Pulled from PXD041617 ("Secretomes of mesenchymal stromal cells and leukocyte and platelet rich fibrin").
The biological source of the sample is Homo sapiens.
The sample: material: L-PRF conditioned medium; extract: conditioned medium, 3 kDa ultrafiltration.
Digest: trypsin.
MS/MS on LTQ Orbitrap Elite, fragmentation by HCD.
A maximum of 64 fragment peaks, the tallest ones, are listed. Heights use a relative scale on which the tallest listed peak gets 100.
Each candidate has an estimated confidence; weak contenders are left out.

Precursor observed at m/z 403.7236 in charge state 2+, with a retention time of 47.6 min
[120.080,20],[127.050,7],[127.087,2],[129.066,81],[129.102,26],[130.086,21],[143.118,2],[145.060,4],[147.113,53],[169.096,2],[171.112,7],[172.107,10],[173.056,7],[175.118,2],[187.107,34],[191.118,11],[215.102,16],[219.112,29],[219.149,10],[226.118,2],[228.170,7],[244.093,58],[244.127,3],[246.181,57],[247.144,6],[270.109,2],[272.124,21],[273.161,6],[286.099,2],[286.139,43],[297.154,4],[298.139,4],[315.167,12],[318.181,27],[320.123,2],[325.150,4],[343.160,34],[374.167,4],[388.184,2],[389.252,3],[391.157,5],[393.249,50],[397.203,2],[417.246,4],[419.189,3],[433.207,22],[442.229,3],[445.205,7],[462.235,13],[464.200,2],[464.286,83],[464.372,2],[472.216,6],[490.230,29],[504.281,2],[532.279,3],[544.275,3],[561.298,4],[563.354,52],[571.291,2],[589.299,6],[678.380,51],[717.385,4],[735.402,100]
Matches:
  AGDVAFVK	99%
Modified residues: none; Formula: C37H59N9O11; Calculated mass: 805.4334 Da; Share of listed intensity explained: 86%; Observed mass: 805.433 Da; Residues whose order the peaks leave open: none
Matched peaks: 120.080 = Imm-F; 129.066 = b(2); 129.102 = y(1)-H2O; 130.086 = y(1)-NH3; 143.118 = int. VA-CO; 145.060 = int. GD-CO; 147.113 = y(1); 171.112 = int. VA; 173.056 = int. GD; 187.107 = int. DV-CO; 191.118 = int. AF-CO; 215.102 = int. DV; 219.112 = int. AF; 219.149 = int. FV-CO; 228.170 = y(2)-H2O; 244.093 = b(3); 246.181 = y(2); 247.144 = int. FV; 272.124 = int. GDV; 286.139 = int. DVA; 315.167 = a(4); 318.181 = int. VAF; 325.150 = b(4)-H2O; 343.160 = b(4); 393.249 = y(3); 417.246 = int. VAFV; 433.207 = int. DVAF; 464.286 = y(4); 563.354 = y(5); 678.380 = y(6); 717.385 = y(7)-H2O; 735.402 = y(7)